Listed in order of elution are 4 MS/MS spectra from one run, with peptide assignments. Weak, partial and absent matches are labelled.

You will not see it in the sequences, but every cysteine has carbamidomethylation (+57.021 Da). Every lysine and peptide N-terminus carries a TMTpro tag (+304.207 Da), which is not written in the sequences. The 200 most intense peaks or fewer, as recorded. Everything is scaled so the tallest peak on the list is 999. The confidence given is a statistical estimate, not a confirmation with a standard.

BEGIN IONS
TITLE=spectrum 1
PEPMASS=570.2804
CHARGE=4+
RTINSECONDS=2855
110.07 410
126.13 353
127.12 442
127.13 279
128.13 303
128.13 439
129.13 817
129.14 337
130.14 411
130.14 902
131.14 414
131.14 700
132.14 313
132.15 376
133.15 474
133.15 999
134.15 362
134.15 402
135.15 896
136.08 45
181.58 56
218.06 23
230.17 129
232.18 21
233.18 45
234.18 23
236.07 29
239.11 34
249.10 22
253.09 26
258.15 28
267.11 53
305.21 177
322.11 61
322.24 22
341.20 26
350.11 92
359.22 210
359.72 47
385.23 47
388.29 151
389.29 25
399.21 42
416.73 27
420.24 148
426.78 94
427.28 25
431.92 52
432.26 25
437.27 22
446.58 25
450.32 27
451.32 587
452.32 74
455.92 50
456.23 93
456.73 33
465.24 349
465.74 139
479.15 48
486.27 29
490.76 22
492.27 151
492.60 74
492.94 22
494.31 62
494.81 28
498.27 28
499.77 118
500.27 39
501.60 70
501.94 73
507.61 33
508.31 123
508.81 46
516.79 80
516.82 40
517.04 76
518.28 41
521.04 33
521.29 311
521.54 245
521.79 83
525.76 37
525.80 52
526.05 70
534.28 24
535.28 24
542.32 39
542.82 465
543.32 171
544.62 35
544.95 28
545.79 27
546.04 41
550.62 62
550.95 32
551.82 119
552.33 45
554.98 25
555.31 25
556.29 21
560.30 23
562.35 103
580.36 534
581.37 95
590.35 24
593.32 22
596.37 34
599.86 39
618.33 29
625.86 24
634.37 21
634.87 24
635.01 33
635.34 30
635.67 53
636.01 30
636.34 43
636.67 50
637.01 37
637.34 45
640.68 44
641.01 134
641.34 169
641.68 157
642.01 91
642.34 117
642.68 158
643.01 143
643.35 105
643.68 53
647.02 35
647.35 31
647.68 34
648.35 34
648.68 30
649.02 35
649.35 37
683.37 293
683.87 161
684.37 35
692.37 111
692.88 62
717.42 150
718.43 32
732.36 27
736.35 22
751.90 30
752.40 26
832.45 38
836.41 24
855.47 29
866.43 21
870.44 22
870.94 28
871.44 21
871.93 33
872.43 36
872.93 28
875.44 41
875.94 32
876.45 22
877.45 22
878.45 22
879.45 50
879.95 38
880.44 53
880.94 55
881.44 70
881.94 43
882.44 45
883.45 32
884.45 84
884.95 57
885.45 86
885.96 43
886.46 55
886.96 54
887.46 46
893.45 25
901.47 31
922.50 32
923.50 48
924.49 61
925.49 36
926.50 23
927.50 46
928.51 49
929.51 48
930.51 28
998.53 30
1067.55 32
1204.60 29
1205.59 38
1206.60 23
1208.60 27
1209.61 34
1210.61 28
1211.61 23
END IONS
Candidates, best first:
* DKYS[Phospho]PS[Phospho]DHEK, 0.99
Calculated mass: 2277.0901 Da
Annotated peaks: 110.07 immonium H, 126.13 tag reporter, 127.12 tag reporter, 127.13 tag reporter, 128.13 tag reporter, 128.13 tag reporter, 129.13 tag reporter, 129.14 tag reporter, 130.14 tag reporter, 130.14 tag reporter, 131.14 tag reporter, 131.14 tag reporter, 132.14 tag reporter, 132.15 tag reporter, 133.15 tag reporter, 133.15 tag reporter, 134.15 tag reporter, 134.15 tag reporter, 135.15 tag reporter, 136.08 immonium Y, 305.21 whole tag, 359.22 y3^2, 359.72 y3^2 M+1, 416.73 y4^2, 420.24 b1, 426.78 b2^2, 427.28 b2^2 M+1, 451.32 y1, 452.32 y1 M+1, 499.77 y6-98^2, 500.27 y6-98^2 M+1, 508.31 b3^2, 508.81 b3^2 M+1, 542.82 b4-98^2, 543.32 b4-98^2 M+1, 545.79 prec-98^4, 546.04 prec-98^4 M+1, 562.35 y2-18, 580.36 y2, 581.37 y2 M+1, 717.42 y3, 718.43 y3 M+1, 732.36 b7-98^2, 832.45 y4, 901.47 y5-98, 998.53 y6-98

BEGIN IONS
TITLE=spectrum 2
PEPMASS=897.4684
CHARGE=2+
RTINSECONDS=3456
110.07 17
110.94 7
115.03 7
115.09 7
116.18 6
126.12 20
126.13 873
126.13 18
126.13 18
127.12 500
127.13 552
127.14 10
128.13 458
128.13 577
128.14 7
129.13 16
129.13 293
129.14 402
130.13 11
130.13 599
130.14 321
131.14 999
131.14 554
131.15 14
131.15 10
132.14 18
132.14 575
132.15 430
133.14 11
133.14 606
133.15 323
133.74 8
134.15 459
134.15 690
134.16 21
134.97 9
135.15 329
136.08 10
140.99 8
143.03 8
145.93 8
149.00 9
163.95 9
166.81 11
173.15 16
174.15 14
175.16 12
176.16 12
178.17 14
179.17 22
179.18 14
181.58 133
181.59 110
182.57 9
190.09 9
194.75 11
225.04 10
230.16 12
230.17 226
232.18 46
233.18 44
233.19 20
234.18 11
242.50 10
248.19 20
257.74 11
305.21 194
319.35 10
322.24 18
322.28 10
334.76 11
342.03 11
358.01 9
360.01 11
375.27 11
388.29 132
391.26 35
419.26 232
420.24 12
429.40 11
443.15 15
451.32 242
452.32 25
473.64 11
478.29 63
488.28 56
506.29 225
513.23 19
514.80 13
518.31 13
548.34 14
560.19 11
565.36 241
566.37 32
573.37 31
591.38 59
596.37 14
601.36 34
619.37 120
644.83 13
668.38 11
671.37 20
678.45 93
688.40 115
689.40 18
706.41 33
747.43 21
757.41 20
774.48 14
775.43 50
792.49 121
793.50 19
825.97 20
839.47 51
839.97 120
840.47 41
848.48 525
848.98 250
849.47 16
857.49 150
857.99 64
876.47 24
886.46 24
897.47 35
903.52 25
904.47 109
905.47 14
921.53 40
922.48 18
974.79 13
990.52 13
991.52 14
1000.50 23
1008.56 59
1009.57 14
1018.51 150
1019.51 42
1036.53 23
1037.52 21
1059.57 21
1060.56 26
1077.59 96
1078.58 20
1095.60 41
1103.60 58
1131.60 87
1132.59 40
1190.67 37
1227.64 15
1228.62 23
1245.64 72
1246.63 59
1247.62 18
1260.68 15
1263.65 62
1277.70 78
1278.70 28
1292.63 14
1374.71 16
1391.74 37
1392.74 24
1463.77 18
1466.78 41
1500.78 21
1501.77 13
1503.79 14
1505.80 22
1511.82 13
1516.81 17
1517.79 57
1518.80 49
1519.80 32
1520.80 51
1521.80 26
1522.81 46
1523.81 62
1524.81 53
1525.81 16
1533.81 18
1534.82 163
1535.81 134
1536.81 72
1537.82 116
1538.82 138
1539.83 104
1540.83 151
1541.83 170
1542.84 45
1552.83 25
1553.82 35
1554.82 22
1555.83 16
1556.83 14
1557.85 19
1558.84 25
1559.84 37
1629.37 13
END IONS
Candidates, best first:
* NSIS[Phospho]SENLNK, 0.60
* NSISS[Phospho]ENLNK, 0.40
Positional isomers that this scan does not fully resolve.
Annotated peaks, taking the likeliest candidate: 126.12 tag reporter, 126.13 tag reporter, 126.13 tag reporter, 126.13 tag reporter, 127.12 tag reporter, 127.13 tag reporter, 127.14 tag reporter, 128.13 tag reporter, 128.13 tag reporter, 128.14 tag reporter, 129.13 tag reporter, 129.13 tag reporter, 129.14 tag reporter, 130.13 tag reporter, 130.13 tag reporter, 130.14 tag reporter, 131.14 tag reporter, 131.14 tag reporter, 131.15 tag reporter, 131.15 tag reporter, 132.14 tag reporter, 132.14 tag reporter, 132.15 tag reporter, 133.14 tag reporter, 133.14 tag reporter, 133.15 tag reporter, 134.15 tag reporter, 134.15 tag reporter, 134.16 tag reporter, 135.15 tag reporter, 305.21 whole tag, 391.26 a1, 419.26 b1, 451.32 y1, 452.32 y1 M+1, 478.29 a2, 488.28 b2-18, 506.29 b2, 548.34 y2-17, 565.36 y2, 566.37 y2 M+1, 591.38 a3, 601.36 b3-18, 619.37 b3, 644.83 y8^2, 678.45 y3, 688.40 b4-98, 689.40 b4-98 M+1, 774.48 y4-18, 775.43 b5-98, 792.49 y4, 793.50 y4 M+1, 848.48 prec-98^2, 848.98 prec-98^2 M+1, 849.47 prec-98^2 M+2, 897.47 prec^2, 903.52 y5-18, 904.47 b6-98, 905.47 b6-98 M+1, 921.53 y5, 1008.56 y6, 1009.57 y6 M+1, 1018.51 b7-98, 1019.51 b7-98 M+1, 1077.59 y7-98, 1078.58 y7-98 M+1, 1131.60 b8-98, 1132.59 b8-98 M+1, 1190.67 y8-98, 1245.64 b9-98, 1277.70 y9-98, 1278.70 y9-98 M+1

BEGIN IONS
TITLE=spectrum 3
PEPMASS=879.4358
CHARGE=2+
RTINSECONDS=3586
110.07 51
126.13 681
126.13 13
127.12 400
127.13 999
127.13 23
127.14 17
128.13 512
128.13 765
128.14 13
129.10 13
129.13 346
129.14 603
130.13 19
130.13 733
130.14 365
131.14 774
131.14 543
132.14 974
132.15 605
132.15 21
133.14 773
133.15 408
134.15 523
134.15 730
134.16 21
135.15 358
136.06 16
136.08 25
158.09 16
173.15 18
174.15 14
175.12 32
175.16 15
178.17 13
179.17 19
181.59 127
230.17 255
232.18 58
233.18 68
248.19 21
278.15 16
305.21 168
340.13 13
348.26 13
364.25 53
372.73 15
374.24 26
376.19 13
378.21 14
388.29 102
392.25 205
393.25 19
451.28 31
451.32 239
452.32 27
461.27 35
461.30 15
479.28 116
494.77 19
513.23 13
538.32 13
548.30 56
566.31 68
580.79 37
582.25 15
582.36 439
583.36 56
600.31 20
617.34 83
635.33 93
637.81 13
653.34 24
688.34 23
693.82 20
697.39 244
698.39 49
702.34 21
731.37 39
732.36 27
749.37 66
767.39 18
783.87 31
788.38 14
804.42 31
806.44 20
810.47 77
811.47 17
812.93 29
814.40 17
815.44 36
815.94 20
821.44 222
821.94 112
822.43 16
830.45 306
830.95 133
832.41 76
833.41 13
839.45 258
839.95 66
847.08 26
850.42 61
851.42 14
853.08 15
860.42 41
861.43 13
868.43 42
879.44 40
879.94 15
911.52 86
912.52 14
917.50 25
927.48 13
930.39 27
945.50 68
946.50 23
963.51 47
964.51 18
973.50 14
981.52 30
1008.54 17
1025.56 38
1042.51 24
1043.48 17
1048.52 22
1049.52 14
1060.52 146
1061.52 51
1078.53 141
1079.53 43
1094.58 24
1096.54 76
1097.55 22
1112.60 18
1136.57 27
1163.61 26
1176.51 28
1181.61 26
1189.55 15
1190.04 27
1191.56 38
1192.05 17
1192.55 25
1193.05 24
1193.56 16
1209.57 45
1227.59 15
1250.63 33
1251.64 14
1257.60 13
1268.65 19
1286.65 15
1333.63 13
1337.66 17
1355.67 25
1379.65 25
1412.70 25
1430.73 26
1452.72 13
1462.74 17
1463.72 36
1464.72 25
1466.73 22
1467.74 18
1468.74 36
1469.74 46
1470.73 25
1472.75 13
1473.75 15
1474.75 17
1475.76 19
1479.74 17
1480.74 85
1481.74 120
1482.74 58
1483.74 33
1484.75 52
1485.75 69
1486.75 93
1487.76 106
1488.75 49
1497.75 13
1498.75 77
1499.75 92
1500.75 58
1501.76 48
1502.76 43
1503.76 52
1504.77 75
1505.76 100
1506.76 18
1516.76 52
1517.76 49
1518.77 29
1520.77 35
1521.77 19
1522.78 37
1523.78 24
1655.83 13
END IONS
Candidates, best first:
* SSSS[Phospho]NTIDMK, 0.85
* SSS[Phospho]SNTIDMK, 0.10
Positional isomers that this scan does not fully resolve.
Calculated mass: 1756.8564 Da
Annotated peaks, taking the likeliest candidate: 126.13 tag reporter, 126.13 tag reporter, 127.12 tag reporter, 127.13 tag reporter, 127.13 tag reporter, 127.14 tag reporter, 128.13 tag reporter, 128.13 tag reporter, 128.14 tag reporter, 129.13 tag reporter, 129.14 tag reporter, 130.13 tag reporter, 130.13 tag reporter, 130.14 tag reporter, 131.14 tag reporter, 131.14 tag reporter, 132.14 tag reporter, 132.15 tag reporter, 132.15 tag reporter, 133.14 tag reporter, 133.15 tag reporter, 134.15 tag reporter, 134.15 tag reporter, 134.16 tag reporter, 135.15 tag reporter, 305.21 whole tag, 364.25 a1, 392.25 b1, 393.25 b1 M+1, 451.28 a2, 451.32 y1, 452.32 y1 M+1, 461.27 b2-18, 479.28 b2, 538.32 a3, 548.30 b3-18, 566.31 b3, 582.36 y2, 583.36 y2 M+1, 635.33 b4-98, 697.39 y3, 698.39 y3 M+1, 749.37 b5-98, 810.47 y4, 811.47 y4 M+1, 830.45 prec-98^2, 830.95 prec-98^2 M+1, 850.42 b6-98, 851.42 b6-98 M+1, 879.44 prec^2, 879.94 prec^2 M+1, 911.52 y5, 912.52 y5 M+1, 930.39 b6-18, 963.51 b7-98, 964.51 b7-98 M+1, 1008.54 y6-17, 1025.56 y6, 1043.48 b7-18, 1078.53 b8-98, 1079.53 b8-98 M+1, 1094.58 y7-98, 1176.51 b8, 1181.61 y8-98, 1209.57 b9-98, 1268.65 y9-98

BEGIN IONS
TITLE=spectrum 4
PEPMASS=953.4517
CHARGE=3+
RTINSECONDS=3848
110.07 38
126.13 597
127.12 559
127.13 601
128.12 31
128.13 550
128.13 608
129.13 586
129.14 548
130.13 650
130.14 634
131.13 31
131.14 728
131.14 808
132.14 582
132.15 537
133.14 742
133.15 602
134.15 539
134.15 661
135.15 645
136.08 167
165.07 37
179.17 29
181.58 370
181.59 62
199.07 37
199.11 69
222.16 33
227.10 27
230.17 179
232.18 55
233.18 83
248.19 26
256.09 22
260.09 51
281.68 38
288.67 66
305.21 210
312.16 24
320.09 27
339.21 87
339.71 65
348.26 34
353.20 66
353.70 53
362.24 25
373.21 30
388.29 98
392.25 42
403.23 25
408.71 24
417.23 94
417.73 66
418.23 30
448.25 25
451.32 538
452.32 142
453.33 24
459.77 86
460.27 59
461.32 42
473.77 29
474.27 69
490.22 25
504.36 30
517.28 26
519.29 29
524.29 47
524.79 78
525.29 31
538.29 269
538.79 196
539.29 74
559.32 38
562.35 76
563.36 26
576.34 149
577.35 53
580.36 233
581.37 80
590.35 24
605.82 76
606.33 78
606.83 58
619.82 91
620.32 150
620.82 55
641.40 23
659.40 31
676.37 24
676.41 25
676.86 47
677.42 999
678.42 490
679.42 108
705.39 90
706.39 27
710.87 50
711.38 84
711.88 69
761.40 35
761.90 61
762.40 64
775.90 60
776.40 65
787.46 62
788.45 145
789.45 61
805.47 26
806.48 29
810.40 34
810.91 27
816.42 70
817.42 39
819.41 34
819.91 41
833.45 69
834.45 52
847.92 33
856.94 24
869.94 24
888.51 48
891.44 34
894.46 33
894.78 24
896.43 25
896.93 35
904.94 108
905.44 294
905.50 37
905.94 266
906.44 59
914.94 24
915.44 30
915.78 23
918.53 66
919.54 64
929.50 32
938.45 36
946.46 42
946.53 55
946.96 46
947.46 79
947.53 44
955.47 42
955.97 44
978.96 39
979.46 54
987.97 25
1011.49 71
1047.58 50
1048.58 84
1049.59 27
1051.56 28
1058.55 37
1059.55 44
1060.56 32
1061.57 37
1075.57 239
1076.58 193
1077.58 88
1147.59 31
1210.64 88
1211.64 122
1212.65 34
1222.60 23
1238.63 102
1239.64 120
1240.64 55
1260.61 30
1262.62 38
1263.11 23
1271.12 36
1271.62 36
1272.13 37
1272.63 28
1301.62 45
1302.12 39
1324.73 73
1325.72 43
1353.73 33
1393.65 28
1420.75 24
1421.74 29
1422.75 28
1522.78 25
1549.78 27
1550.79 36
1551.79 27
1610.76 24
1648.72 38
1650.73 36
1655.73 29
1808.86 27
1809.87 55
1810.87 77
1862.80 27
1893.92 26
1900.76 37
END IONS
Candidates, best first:
* RDEQIEYIS[Phospho]ESGDM[Oxidation]QPEK, 0.90
* RDEQIEYISES[Phospho]GDM[Oxidation]QPEK, 0.10
Positional isomers that this scan does not fully resolve.
Calculated mass: 2857.3338 Da
Annotated peaks, taking the likeliest candidate: 126.13 tag reporter, 127.12 tag reporter, 127.13 tag reporter, 128.12 tag reporter, 128.13 tag reporter, 128.13 tag reporter, 129.13 tag reporter, 129.14 tag reporter, 130.13 tag reporter, 130.14 tag reporter, 131.13 tag reporter, 131.14 tag reporter, 131.14 tag reporter, 132.14 tag reporter, 132.15 tag reporter, 133.14 tag reporter, 133.15 tag reporter, 134.15 tag reporter, 134.15 tag reporter, 135.15 tag reporter, 136.08 immonium Y, 199.11 internal PE-28, 227.10 internal PE, 260.09 internal SGD, 281.68 y2-18^2, 288.67 b2^2, 305.21 whole tag, 320.09 internal GDM[Oxidation], 339.21 y3^2, 339.71 y3^2 M+1, 353.20 b3^2, 353.70 b3^2 M+1, 408.71 b4-17^2, 417.23 b4^2, 417.73 b4^2 M+1, 418.23 b4^2 M+2, 451.32 y1, 452.32 y1 M+1, 453.33 y1 M+2, 461.32 b1, 473.77 b5^2, 538.29 b6^2, 538.79 b6^2 M+1, 539.29 b6^2 M+2, 559.32 b2-17, 562.35 y2-18, 563.36 y2-18 M+1, 576.34 b2, 577.35 b2 M+1, 580.36 y2, 581.37 y2 M+1, 619.82 b7^2, 659.40 y3-18, 676.37 b8^2, 677.42 y3, 678.42 y3 M+1, 679.42 y3 M+2, 705.39 b3, 706.39 b3 M+1, 710.87 b9-98^2, 711.38 b9-98^2 M+1, 711.88 b9-98^2 M+2, 787.46 y4-18, 788.45 y4-17, 789.45 y4-17 M+1, 805.47 y4, 816.42 b4-17, 817.42 b4-17 M+1, 833.45 b4, 834.45 b4 M+1, 888.51 y5-64, 904.94 b13-98^2, 918.53 a5, 919.54 a5 M+1, 929.50 b5-17, 946.53 b5, 947.46 prec-18^3, 947.53 b5 M+1, 1047.58 a6, 1058.55 b6-17, 1059.55 b6-17 M+1, 1060.56 y7-64, 1061.57 y7-64 M+1, 1075.57 b6, 1076.58 b6 M+1, 1077.58 b6 M+2, 1147.59 y8-64, 1210.64 a7, 1211.64 a7 M+1, 1212.65 a7 M+2, 1238.63 b7, 1239.64 b7 M+1, 1240.64 b7 M+2, 1420.75 b9-98, 1549.78 b10-98, 1550.79 b10-98 M+1, 1551.79 b10-98 M+2, 1808.86 b13-98, 1809.87 b13-98 M+1, 1810.87 b13-98 M+2

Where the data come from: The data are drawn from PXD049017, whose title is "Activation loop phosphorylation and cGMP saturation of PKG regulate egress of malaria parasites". Sample origin: Plasmodium falciparum 3D7. Sample details: strain: 3D7; material: schizonts; treatment: compound 2 for 2 h then washout for 15 min; extract: phosphopeptides (SMOAC TiO2 and Fe-NTA), high pH reversed-phase fraction; tmt mix: PKG-GFP control, pkg T695A and pkg T695E lines (rapamycin treated), 3 biological x 2 technical replicates; fraction: 4. Proteins were proteolysed with trypsin. Fragmentation: HCD; instrument: Orbitrap Eclipse.